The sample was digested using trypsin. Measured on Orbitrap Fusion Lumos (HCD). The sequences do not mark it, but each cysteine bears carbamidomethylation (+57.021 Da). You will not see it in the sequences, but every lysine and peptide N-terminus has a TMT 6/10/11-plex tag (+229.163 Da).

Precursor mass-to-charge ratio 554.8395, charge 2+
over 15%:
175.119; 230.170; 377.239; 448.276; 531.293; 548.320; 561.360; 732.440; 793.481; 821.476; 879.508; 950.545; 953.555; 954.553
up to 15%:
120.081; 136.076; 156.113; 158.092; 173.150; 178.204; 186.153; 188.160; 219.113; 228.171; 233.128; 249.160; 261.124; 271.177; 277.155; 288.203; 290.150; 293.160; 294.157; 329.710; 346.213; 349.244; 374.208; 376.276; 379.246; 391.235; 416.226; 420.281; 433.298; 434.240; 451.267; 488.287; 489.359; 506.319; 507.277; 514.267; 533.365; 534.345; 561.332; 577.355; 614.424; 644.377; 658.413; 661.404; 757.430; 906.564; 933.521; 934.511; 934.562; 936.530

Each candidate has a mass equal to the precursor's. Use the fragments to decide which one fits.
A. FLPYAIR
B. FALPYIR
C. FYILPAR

Option B: FALPYIR.

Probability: 99%
Ion assignments:
120.081: imm(F)
136.076: imm(Y)
158.092: y1-NH3
175.119: y1
230.170: intact tag
233.128: int(PY-CO)
249.160: int(YI-CO)
261.124: int(PY)
271.177: y2-NH3
277.155: int(YI)
288.203: y2
349.244: a1
374.208: int(LPY)
377.239: b1
420.281: a2
434.240: y3-NH3
448.276: b2
451.267: y3
531.293: y4-NH3
533.365: a3
548.320: y4
561.360: b3
644.377: y5-NH3
658.413: b4
661.404: y5
732.440: y6
793.481: a5
821.476: b5
906.564: a6
934.562: b6